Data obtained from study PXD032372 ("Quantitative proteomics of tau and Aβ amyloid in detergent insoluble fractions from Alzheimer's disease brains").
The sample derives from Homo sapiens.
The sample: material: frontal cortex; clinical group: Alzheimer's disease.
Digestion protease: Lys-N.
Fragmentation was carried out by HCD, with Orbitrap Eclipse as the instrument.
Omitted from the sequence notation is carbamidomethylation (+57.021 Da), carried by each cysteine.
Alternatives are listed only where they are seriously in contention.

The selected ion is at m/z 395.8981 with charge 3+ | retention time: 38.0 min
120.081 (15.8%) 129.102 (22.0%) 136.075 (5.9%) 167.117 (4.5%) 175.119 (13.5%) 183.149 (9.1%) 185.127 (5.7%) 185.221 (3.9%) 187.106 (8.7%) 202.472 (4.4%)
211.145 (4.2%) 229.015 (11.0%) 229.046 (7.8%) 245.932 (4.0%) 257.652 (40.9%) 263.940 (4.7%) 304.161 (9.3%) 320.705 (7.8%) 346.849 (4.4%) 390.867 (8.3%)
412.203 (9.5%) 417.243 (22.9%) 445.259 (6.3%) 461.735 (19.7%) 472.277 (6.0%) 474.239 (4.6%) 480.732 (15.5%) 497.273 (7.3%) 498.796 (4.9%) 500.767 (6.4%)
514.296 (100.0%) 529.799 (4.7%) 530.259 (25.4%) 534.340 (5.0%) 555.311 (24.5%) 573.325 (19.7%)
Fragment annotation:
- 175.119: y1 +R
- 304.161: y2 +E
- 417.243: y3 +L
- 514.296: y4 +P
- 257.652: y4(2+)
- 472.277: b4
- 573.325: b5 +T
- 497.273: y4-17
- 555.311: b5-18
- 183.149: int(PL-28)
- 211.145: int(PL)
Suggested sequence: KTLETVPLER (99%)
Chemical formula: C52H92N14O17; Intensity explained: 54%; Bonds covered: 6 of 9; Source protein: Heterogeneous nuclear ribonucleoproteins A2/B1 (HNRNPA2B1, P22626); Residues: 3-12; Neutral mass: 1184.672 Da; Order not shown by the fragments: K1-E4